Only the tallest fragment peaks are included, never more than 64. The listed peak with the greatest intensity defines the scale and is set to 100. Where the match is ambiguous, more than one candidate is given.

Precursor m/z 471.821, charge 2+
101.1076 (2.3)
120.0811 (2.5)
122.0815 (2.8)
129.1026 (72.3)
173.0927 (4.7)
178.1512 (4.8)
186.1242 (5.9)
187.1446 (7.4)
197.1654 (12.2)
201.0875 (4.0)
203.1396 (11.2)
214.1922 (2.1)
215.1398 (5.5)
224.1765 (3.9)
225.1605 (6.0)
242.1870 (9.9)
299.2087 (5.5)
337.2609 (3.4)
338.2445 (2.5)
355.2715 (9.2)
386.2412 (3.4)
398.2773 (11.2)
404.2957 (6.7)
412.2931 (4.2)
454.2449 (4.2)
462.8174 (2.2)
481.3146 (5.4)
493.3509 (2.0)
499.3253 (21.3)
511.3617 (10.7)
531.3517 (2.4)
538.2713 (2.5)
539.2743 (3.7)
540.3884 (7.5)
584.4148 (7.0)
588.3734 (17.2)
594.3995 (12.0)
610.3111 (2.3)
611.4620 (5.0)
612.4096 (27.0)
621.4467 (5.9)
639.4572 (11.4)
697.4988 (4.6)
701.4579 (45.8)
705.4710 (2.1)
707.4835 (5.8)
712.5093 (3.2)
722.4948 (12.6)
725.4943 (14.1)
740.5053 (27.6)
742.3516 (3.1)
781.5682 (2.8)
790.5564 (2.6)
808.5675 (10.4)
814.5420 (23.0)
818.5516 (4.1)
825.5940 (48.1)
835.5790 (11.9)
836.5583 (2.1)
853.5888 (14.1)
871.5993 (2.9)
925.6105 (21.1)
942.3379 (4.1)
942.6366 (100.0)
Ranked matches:
#1 KLLGKVTIA (firm)
Modifications: none; Chemical formula: C44H83N11O11; Share of listed intensity explained: 58%; Observed mass: 941.627 Da
Fragment matches:
942.6366 p
825.5940 a8
701.4579 y7
740.5053 b7
814.5420 y8
588.3734 y6
853.5888 b8
722.4948 b7-H2O
835.5790 b8-H2O
639.4572 b6
203.1396 y2
398.2773 internal-LGKV
242.1870 b2
355.2715 b3
540.3884 b5
225.1605 b2-NH3
621.4467 b6-H2O
299.2087 internal-LGK
611.4620 a6
412.2931 b4
224.1765 b2-H2O
386.2412 internal-GKVT
337.2609 b3-H2O
712.5093 a7
338.2445 b3-NH3
531.3517 y5
101.1076 a1
462.8174 p-H2O 2+
836.5583 b8-NH3
214.1922 a2

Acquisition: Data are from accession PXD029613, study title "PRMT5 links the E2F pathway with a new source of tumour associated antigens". The sample analysed here came from Homo sapiens. Sample details: strain: HCT116; material: colon cancer cells. No protease was added before measurement. Which instrument? Orbitrap Fusion Lumos.